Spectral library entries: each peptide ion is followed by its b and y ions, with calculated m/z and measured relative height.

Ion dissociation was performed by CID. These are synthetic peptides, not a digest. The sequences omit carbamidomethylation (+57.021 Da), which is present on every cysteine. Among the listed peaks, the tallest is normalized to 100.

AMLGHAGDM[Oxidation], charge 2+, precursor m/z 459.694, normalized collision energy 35
peak 166.053 28 y1
peak 203.085 31 b2
peak 281.080 3 y2
peak 316.169 8 b3
peak 338.102 2 y3
peak 358.655 35 y7++
peak 377.171 1 b8++
peak 409.139 6 y4
peak 424.175 13 y8++
peak 510.249 4 b5
peak 546.198 2 y5
peak 581.286 3 b6
peak 603.219 40 y6
peak 638.308 4 b7
peak 716.303 100 y7
peak 753.335 26 b8

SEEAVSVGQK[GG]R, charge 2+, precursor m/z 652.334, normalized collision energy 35
peak 217.082 6 b2
peak 346.124 8 b3
peak 351.206 2 y5++
peak 394.722 1 y6++
peak 417.162 30 b4
peak 444.257 1 y7++
peak 479.775 6 y8++
peak 516.230 16 b5
peak 544.296 12 y9++
peak 545.315 10 y3
peak 602.337 84 y4
peak 603.262 21 b6
peak 701.405 24 y5
peak 702.330 9 b7
peak 759.352 1 b8
peak 788.437 100 y6
peak 887.411 20 b9
peak 958.543 9 y8
peak 1087.585 3 y9
peak 1129.548 4 b10

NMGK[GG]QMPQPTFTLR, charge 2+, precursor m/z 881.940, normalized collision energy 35
peak 288.203 1 y2
peak 389.251 6 y3
peak 536.319 7 y4
peak 545.250 8 b4
peak 545.789 1 y9++
peak 637.367 2 y5
peak 673.309 11 b5
peak 730.888 4 y11++
peak 734.420 50 y6
peak 759.398 33 y12++
peak 804.349 40 b6
peak 824.919 14 y13++
peak 862.478 4 y7
peak 901.402 1 b7
peak 959.531 100 y8
peak 1029.460 22 b8
peak 1090.571 30 y9
peak 1218.630 22 y10
peak 1227.561 3 b10
peak 1374.629 5 b11
peak 1475.677 1 b12
peak 1517.789 1 y12
peak 1588.761 4 b13

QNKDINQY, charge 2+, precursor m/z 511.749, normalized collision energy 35
peak 182.081 35 y1
peak 243.109 17 b2
peak 310.140 26 y2
peak 357.182 9 b6++
peak 390.698 9 y6++
peak 421.212 100 b7++
peak 424.183 74 y3
peak 447.719 4 y7++
peak 486.231 48 b4
peak 537.267 4 y4
peak 599.315 30 b5
peak 652.294 9 y5
peak 713.358 22 b6
peak 780.389 17 y6
peak 841.416 13 b7
peak 894.432 4 y7

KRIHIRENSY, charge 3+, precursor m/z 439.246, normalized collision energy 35
peak 182.081 77 y1
peak 268.177 30 b4++
peak 269.113 30 y2
peak 324.719 20 b5++
peak 398.287 3 b3
peak 402.769 13 b6++
peak 459.725 7 y7++
peak 467.291 13 b7++
peak 516.267 83 y8++
peak 524.312 73 b8++
peak 535.346 10 b4
peak 567.828 100 b9++
peak 594.318 13 y9++
peak 668.300 20 y5
peak 781.384 17 y6